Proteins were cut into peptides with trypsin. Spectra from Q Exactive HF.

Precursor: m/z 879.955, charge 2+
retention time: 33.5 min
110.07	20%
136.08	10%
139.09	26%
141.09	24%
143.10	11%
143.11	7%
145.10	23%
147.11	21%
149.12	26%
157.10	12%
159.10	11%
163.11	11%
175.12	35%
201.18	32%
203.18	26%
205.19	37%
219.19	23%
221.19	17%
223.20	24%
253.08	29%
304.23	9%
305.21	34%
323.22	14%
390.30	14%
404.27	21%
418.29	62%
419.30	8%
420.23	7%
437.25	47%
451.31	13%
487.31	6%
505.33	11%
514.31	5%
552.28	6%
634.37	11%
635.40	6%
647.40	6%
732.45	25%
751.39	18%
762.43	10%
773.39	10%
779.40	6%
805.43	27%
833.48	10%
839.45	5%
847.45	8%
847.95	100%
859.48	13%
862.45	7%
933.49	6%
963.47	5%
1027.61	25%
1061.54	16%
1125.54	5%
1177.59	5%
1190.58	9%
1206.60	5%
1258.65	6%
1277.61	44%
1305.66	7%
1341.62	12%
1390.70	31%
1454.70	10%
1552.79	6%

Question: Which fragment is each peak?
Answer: 175.12: y1 +R, 437.25: y3 +YV, 552.28: y4 +D, 779.40: y6 +QV, 1125.54: y10, 1341.62: y12 +SE, 418.29: b1 +(itraq8)-I, 505.33: b2 +S, 634.37: b3 +E, 762.43: b5 +GA, 833.48: b6 +A, 862.45: y7-CH4SO, 1061.54: y10-CH4SO, 1277.61: y12-CH4SO, 487.31: b2-H2O, 1190.58: b9-NH3, 390.30: a1, 847.95: precursor-CH4SO++, 136.08: imm. Y

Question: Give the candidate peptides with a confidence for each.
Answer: (itraq8)-ISEGAAM(ox)QVDYVR [confident]